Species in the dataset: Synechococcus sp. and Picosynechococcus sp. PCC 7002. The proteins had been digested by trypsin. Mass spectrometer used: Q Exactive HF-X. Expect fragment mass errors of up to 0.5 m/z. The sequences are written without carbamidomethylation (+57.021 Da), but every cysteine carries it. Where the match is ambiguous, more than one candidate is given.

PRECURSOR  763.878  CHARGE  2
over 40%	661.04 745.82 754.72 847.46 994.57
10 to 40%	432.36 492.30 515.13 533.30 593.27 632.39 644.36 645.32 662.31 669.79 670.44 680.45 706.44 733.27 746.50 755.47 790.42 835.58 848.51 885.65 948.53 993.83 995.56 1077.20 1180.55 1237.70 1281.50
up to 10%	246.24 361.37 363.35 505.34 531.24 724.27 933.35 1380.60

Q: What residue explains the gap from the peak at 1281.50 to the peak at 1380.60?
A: They sit 99.10 apart, and that matches valine (V) (residue mass 99.07).

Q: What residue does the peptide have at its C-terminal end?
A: Residue: lysine (K).

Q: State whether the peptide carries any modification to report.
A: No.

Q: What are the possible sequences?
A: TSTGWFGGTTVADVK [0.99]

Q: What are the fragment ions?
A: 246.24 y2, 361.37 y3, 432.36 y4, 505.34 a5, 515.13 b5-H2O, 531.24 y5, 533.30 b5, 632.39 y6, 661.04 y13-H2O^2, 662.31 b6-H2O, 669.79 y13^2, 680.45 b6, 733.27 y7, 754.72 precursor-H2O^2, 790.42 y8, 847.46 y9, 848.51 y9 isotope, 994.57 y10, 995.56 y10 isotope, 1180.55 y11, 1237.70 y12, 1281.50 b13, 1380.60 b14